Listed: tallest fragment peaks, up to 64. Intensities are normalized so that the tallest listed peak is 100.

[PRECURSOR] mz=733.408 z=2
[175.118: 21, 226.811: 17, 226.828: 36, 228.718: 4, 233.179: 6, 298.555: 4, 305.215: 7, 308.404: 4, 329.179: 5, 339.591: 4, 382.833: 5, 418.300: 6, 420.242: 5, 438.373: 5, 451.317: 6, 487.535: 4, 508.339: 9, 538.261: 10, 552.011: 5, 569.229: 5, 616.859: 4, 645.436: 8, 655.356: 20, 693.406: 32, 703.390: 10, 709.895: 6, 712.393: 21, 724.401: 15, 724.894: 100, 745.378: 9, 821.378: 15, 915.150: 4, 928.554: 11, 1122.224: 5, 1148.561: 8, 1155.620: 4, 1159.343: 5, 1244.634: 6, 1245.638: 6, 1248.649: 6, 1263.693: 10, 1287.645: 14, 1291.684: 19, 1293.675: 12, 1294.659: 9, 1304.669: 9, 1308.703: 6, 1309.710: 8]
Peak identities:
| m/z | ion |
|---|---|
| 175.118 | y(1) |
| 305.215 | intact tag |
| 418.300 | b(1) |
| 538.261 | y(4) |
| 645.436 | b(3) |
| 724.401 | prec-H2O²⁺ |
| 724.894 | prec-NH3²⁺ |
| 821.378 | y(7) |
| 928.554 | b(6) |
| 1263.693 | a(9) |
| 1291.684 | b(9) |
Match: [+304.2071]-IARPGEFSER (fairly high)
Modifications: a TMTpro tag on the N-terminus | Formula: C58[13C]7H105N17[15N]2O19 | Monoisotopic mass: 1464.8010 Da | Bonds covered: 4 of 9 | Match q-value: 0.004 | Neutral mass: 1464.801 Da | Residues the ladder does not order: A2-R3, P4-E6, F7-E9

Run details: enzyme=trypsin. Instrument for these spectra: Orbitrap Fusion Lumos.